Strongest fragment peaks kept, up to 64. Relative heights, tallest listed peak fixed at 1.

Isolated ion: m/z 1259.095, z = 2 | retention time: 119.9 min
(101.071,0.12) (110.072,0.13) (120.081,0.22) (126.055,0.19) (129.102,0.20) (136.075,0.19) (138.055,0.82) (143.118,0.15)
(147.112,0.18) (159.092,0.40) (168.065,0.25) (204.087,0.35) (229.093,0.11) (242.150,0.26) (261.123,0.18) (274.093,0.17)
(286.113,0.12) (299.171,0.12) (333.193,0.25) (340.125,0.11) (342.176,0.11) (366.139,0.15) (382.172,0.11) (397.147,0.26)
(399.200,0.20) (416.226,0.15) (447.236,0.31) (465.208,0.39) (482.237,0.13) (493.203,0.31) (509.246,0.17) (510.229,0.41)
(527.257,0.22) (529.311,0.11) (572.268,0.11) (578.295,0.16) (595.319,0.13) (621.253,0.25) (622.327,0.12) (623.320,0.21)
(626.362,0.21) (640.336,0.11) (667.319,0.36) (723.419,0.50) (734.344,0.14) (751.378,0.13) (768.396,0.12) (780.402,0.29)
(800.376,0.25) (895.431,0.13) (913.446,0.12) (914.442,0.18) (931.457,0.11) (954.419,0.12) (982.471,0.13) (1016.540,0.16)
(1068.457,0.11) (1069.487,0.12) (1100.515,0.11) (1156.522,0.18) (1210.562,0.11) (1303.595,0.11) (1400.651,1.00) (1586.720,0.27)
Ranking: no confident match
Measured neutral mass: 2516.175 Da

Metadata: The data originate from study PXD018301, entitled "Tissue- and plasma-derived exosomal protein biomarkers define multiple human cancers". The study covers Homo sapiens and Mus musculus. Sample conditions: strain: Pan02 (pancreatic cancer cell line); material: exosomes from cell culture supernatant; extract: sequential ultracentrifugation, tryptic digest. The peptides result from digestion with trypsin. Fragment ions were generated by HCD.